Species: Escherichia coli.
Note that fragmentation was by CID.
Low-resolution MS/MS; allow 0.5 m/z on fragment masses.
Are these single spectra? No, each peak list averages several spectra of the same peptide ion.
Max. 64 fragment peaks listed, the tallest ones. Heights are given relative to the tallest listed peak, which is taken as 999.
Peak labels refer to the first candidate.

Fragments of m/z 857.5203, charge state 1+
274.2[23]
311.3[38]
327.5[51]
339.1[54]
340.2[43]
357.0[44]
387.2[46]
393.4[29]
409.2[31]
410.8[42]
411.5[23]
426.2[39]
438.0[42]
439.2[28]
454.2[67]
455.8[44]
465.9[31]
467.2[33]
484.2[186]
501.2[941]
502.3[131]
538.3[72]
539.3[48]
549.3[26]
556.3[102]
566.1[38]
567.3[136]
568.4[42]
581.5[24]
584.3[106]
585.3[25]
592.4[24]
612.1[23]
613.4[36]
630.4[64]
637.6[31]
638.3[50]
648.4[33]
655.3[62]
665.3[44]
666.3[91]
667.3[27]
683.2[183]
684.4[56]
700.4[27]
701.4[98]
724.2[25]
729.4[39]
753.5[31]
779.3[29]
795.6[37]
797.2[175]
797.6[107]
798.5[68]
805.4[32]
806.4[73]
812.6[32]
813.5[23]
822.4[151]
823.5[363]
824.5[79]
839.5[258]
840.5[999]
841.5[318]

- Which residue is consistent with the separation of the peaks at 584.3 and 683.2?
  The gap amounts to 98.9; the matching residue is valine (V) at residue mass 99.1.

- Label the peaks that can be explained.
  y4-NH3 at 484.2; y4 at 501.2; y4 isotope at 502.3; a5 at 556.3; b5 at 584.3; b5 isotope at 585.3; b6 at 683.2; precursor-H2O at 839.5; precursor-NH3 at 840.5

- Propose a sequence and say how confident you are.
  KVENIVR (0.99)